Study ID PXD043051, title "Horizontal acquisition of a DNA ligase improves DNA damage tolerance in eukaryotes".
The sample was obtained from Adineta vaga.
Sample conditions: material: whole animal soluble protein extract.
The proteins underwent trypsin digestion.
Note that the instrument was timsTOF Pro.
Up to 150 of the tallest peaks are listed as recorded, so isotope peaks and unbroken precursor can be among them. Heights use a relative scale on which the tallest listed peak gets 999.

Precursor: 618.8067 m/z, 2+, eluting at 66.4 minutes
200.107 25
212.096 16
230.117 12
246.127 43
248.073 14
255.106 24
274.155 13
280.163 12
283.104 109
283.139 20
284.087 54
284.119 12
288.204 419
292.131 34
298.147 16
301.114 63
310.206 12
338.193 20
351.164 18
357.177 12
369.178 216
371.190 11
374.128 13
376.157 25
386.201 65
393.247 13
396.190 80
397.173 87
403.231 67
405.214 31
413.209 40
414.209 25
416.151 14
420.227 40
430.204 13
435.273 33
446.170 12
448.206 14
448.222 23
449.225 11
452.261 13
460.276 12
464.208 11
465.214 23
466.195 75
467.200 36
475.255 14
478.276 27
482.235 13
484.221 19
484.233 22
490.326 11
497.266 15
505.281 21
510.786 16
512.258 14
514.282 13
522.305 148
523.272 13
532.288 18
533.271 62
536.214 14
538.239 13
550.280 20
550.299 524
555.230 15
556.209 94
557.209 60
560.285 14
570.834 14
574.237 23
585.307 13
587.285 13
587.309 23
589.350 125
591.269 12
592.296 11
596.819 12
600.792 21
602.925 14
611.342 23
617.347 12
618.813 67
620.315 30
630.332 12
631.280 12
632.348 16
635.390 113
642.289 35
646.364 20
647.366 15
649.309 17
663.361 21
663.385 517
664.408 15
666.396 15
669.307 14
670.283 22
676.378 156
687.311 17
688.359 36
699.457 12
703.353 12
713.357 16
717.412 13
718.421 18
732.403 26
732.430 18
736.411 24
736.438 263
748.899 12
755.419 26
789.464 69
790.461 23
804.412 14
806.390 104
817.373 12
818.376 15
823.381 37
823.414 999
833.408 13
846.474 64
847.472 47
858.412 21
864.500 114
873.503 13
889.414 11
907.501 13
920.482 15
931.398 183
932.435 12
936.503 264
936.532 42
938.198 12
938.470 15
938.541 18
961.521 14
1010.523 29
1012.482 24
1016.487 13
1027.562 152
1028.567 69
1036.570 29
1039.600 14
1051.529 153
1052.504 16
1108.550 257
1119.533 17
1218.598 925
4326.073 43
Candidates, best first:
- QGDIC[+57.0215]IFDLR (prob. 0.99)
Theoretical neutral mass: 1235.5969 Da | Share of listed intensity explained: 47% | Bond coverage: 8 of 9
Fragment annotation:
ion	m/z
y2	288.20
y3	403.23
y4	550.30
y5	663.39
y6	823.41
y7	936.50
y8	1051.53
y9	1108.55
b3	301.11
b5	574.24
b6	687.31
y3-NH3	386.20
y4-H2O	532.29
y4-NH3	533.27
y5-NH3	646.36
y6-NH3	806.39
b3-H2O	283.10
b3-NH3	284.09
b4-H2O	396.19
b4-NH3	397.17
b6-H2O	669.31
b6-NH3	670.28
b8-H2O	931.40
internal GDIC[+57.0215]	446.17
y5-NH3 iso1	647.37